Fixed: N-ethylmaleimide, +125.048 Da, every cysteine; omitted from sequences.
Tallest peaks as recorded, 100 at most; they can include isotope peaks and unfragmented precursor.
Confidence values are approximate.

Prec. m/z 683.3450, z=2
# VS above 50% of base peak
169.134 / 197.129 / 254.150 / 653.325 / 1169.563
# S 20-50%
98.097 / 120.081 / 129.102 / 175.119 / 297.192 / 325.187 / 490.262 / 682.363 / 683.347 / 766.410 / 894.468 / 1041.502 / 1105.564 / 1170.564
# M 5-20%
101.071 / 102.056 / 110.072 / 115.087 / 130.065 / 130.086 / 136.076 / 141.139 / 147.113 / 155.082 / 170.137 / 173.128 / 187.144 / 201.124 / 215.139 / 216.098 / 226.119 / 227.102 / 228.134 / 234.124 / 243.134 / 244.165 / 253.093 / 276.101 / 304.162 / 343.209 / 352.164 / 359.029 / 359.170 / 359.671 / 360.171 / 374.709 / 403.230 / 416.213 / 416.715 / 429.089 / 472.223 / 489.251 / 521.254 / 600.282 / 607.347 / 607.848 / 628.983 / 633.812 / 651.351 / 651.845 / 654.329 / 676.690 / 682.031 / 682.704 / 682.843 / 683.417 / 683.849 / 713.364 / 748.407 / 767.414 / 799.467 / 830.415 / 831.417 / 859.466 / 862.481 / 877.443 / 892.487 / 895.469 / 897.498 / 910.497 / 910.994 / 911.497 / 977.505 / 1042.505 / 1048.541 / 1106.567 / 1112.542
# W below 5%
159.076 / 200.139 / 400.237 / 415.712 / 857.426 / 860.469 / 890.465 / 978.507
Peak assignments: 98.097 -> a1, 101.071 -> immonium Q, 102.056 -> immonium E, 136.076 -> immonium Y, 169.134 -> a2, 170.137 -> a2 13C, 175.119 -> y1, 197.129 -> b2, 254.150 -> b3, 276.101 -> int(M(+15.99)Q), 297.192 -> a4, 304.162 -> y2, 325.187 -> b4, 403.230 -> y3, 472.223 -> b5, 490.262 -> y4, 521.254 -> y8^2, 600.282 -> b6, 651.351 -> prec-CH4SO^2, 653.325 -> y5, 654.329 -> y5 13C, 683.347 -> prec^2, 683.849 -> prec^2 13C, 713.364 -> b7, 748.407 -> y6-H2O, 766.410 -> y6, 767.414 -> y6 13C, 877.443 -> y7-NH3, 894.468 -> y7, 895.469 -> y7 13C, 977.505 -> y8-CH4SO, 978.507 -> y8-CH4SO 13C, 1041.502 -> y8, 1042.505 -> y8 13C, 1048.541 -> y9-CH4SO, 1105.564 -> y10-CH4SO, 1106.567 -> y10-CH4SO 13C, 1112.542 -> y9, 1169.563 -> y10, 1170.564 -> y10 13C
Match: (+26.02)-VAGAM(+15.99)QLYSVER, 85%; or something else, 15%
Calculated monoisotopic mass: 1364.6758 Da | Error: -0.3 ppm | Bond coverage: 10 of 11 | Residues whose order the peaks leave open: V1-A2

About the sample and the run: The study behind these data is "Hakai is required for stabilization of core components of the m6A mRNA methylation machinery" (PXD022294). The sample analysed here came from Drosophila melanogaster. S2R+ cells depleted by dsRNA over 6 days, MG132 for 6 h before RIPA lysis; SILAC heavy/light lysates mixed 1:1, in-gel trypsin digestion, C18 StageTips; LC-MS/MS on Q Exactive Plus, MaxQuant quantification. enzyme=trypsin. Instrument: Q Exactive Plus (fragmentation by HCD).